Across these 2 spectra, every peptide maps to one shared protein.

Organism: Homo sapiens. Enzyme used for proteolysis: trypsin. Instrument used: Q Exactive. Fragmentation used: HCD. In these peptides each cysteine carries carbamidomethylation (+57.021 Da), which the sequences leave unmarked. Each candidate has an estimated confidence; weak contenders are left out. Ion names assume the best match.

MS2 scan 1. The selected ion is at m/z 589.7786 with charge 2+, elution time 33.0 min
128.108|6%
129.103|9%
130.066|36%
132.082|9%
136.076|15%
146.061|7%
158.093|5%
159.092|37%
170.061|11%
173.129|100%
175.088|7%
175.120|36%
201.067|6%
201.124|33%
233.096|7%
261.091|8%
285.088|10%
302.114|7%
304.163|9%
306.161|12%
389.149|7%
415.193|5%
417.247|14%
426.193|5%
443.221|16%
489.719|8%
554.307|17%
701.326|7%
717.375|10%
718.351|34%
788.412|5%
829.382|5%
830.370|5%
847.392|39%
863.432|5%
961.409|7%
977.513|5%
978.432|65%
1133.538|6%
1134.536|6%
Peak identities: 158.093 y1-17; 173.129 a2; 175.120 y1; 201.124 b2; 233.096 ME-28 internal; 261.091 ME internal; 306.161 y2; 389.149 MEQ internal; 415.193 y6-18^2+; 426.193 y3-17; 443.221 y3; 489.719 y7^2+; 701.326 y5-17; 718.351 y5; 829.382 y6-18; 830.370 y6-17; 847.392 y6; 961.409 y7-17; 978.432 y7
Interpretation: SIMEQFHMR
Estimated probability: 99%

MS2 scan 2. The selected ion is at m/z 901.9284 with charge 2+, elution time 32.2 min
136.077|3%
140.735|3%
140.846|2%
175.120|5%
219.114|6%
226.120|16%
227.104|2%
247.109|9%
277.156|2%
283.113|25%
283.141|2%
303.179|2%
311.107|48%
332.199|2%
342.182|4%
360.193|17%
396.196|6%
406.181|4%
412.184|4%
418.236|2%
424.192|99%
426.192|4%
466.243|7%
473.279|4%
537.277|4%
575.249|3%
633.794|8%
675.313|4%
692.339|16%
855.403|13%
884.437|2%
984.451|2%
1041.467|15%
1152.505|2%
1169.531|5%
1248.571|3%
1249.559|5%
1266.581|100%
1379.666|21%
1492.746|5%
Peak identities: 136.077 imm(Y); 175.120 y1; 226.120 PQ internal; 227.104 PE internal; 247.109 b2-64; 277.156 YI internal; 283.113 a2; 283.141 PQG internal; 303.179 y2; 311.107 b2; 360.193 b3-64; 396.196 a3; 406.181 b3-18; 412.184 PQGE internal; 424.192 b3; 466.243 y3; 473.279 b4-64; 537.277 b4; 575.249 PQGEY internal; 633.794 y10^2+; 675.313 y5-17; 692.339 y5; 855.403 y6; 984.451 y7; 1041.467 y8; 1152.505 y9-17; 1169.531 y9; 1248.571 y10-18; 1249.559 y10-17; 1266.581 y10; 1379.666 y11; 1492.746 y12
Interpretation: M[Oxidation]YILPQGEYPEYQR
Estimated probability: 99%

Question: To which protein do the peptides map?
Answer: Gamma-crystallin S (CRYGS, P22914).

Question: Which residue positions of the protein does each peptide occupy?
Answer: MYILPQGEYPEYQR (59-72), SIMEQFHMR (117-125).

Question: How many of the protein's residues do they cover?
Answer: 23 of 178 residues covered (13%).